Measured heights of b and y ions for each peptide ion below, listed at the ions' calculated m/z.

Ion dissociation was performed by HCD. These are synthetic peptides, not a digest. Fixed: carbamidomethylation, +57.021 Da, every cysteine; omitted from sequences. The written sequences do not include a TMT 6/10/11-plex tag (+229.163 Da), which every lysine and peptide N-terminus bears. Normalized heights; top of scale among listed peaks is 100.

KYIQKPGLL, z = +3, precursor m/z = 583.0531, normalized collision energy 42
132.102 / 8 "y1+",
245.186 / 24 "y2+",
294.218 / 67 "b1++",
302.207 / 8 "y3+",
375.749 / 100 "b2++",
399.260 / 67 "y4+",
432.291 / 73 "b3++",
496.321 / 79 "b4++",
587.428 / 38 "b1+",
674.950 / 28 "b5++",
723.476 / 7 "b6++",
750.491 / 28 "b2+",
751.987 / 5 "b7++",
756.518 / 32 "y5+",
863.576 / 20 "b3+",
884.577 / 13 "y6+",
991.634 / 31 "b4+",
997.661 / 7 "y7+",
1160.724 / 10 "y8+"

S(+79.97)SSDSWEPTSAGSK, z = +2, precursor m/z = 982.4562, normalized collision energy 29
376.276 / 18 "y1+",
397.169 / 18 "b1+",
438.753 / 1 "y7++",
463.308 / 10 "y2+",
484.201 / 2 "b2+",
520.329 / 30 "y3+",
571.233 / 2 "b3+",
591.366 / 15 "y4+",
678.398 / 15 "y5+",
686.260 / 28 "b4+",
773.292 / 4 "b5+",
779.446 / 4 "y6+",
876.499 / 100 "y7+",
959.371 / 3 "b6+",
1005.541 / 18 "y8+",
1088.413 / 21 "b7+",
1191.621 / 6 "y9+",
1278.653 / 22 "y10+",
1393.680 / 3 "y11+",
1480.712 / 2 "y12+",
1567.744 / 5 "y13+"

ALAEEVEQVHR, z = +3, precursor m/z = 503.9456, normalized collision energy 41
156.593 / 6 "y2++",
175.119 / 59 "y1+",
206.127 / 2 "y3++",
301.207 / 42 "b1+",
312.178 / 29 "y2+",
411.246 / 25 "y3+",
414.291 / 73 "b2+",
485.328 / 88 "b3+",
539.305 / 37 "y4+",
614.371 / 100 "b4+",
668.347 / 51 "y5+",
743.414 / 75 "b5+",
767.416 / 15 "y6+",
842.482 / 7 "b6+",
896.458 / 5 "y7+",
971.525 / 4 "b7+",
1025.501 / 1 "y8+"

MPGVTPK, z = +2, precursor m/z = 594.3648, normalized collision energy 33
361.211 / 100 "b1+",
376.276 / 5 "y1+",
414.263 / 11 "y6++",
458.263 / 1 "b2+",
473.328 / 45 "y2+",
515.285 / 3 "b3+",
574.376 / 13 "y3+",
614.353 / 7 "b4+",
673.445 / 2 "y4+",
715.401 / 7 "b5+",
730.466 / 3 "y5+",
827.519 / 46 "y6+"

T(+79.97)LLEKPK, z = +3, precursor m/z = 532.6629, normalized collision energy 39
237.168 / 2 "y2++",
376.276 / 19 "y1+",
411.184 / 20 "b1+",
415.797 / 48 "y3++",
473.328 / 100 "y2+",
480.318 / 34 "y4++",
524.268 / 3 "b2+",
536.860 / 39 "y5++",
562.330 / 12 "b5++",
593.402 / 53 "y6++",
637.352 / 4 "b3+",
766.395 / 2 "b4+",
830.586 / 2 "y3+",
959.629 / 4 "y4+",
1072.713 / 3 "y5+"

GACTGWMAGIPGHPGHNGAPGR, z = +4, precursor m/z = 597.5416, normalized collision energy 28
175.119 / 1 "y1+",
329.193 / 4 "y3+",
354.680 / 1 "y7++",
385.192 / 8 "y12+++",
457.252 / 2 "y5+",
500.247 / 5 "y10++",
518.259 / 3 "b3+",
528.758 / 1 "y11++",
571.295 / 3 "y6+",
577.284 / 100 "y12++",
619.307 / 6 "b4+",
633.826 / 5 "y13++",
662.337 / 34 "y14++",
676.329 / 39 "b5+",
697.855 / 41 "y15++",
708.354 / 2 "y7+",
763.366 / 17 "b13++",
765.375 / 2 "y8+",
856.415 / 1 "y17++",
862.428 / 52 "y9+",
993.448 / 3 "b7+",
994.464 / 2 "b18++",
1121.507 / 8 "b9+",
1153.561 / 4 "y12+"

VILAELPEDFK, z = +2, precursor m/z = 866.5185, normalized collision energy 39
329.239 / 100 "b1+",
376.276 / 30 "y1+",
432.737 / 2 "y5++",
442.323 / 73 "b2+",
523.344 / 74 "y2+",
555.407 / 44 "b3+",
626.444 / 30 "b4+",
638.371 / 14 "y3+",
755.486 / 57 "b5+",
767.414 / 3 "y4+",
864.466 / 56 "y5+",
868.570 / 22 "b6+",
977.551 / 12 "y6+",
1094.666 / 1 "b8+",
1106.593 / 5 "y7+",
1177.630 / 9 "y8+",
1209.693 / 4 "b9+",
1290.714 / 6 "y9+",
1403.798 / 4 "y10+"

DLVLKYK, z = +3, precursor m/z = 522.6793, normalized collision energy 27
345.197 / 59 "b1+",
376.276 / 25 "y1+",
448.802 / 32 "y3++",
458.281 / 28 "b2+",
505.344 / 63 "y4++",
514.349 / 49 "b5++",
539.339 / 29 "y2+",
554.878 / 39 "y5++",
557.350 / 24 "b3+",
595.881 / 27 "b6++",
611.420 / 100 "y6++",
670.434 / 8 "b4+"